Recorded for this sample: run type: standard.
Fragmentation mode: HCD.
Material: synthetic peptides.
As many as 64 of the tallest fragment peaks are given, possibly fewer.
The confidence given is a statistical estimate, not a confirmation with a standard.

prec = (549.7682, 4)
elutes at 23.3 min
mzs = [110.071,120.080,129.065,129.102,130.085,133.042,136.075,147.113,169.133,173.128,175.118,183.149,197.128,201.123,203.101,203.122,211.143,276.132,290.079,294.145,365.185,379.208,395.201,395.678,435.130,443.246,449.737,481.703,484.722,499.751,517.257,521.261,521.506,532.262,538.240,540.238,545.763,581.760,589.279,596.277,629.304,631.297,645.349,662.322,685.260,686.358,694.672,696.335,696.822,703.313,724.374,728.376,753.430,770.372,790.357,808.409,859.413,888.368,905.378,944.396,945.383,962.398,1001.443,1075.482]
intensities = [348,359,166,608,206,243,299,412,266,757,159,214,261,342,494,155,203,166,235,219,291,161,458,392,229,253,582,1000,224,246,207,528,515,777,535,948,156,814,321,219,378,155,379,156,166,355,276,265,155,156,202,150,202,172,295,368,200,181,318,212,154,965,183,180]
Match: NPVVHKEMVSLGDSNSHSMK (0.99)
Modified residues: none
Monoisotopic mass: 2195.0463 Da
Order not fixed by the main ion series: H5-E7, S16-H17, S18-M19
Assigned peaks:
  147.113 y1
  365.185 y3
  589.279 y5
  703.313 y6
  790.357 y7
  395.678 y7++
  905.378 y8
  962.398 y9
  481.703 y9++
  1075.482 y10
  538.240 y10++
  581.760 y11++
  631.297 y12++
  696.822 y13++
  596.277 y16+++
  629.304 y17+++
  662.322 y18+++
  694.672 y19+++
  129.102 y1-H2O
  130.085 y1-NH3
  944.396 y9-H2O
  945.383 y9-NH3
  294.145 b3-NH3
  395.201 int. HKE
  110.071 H immonium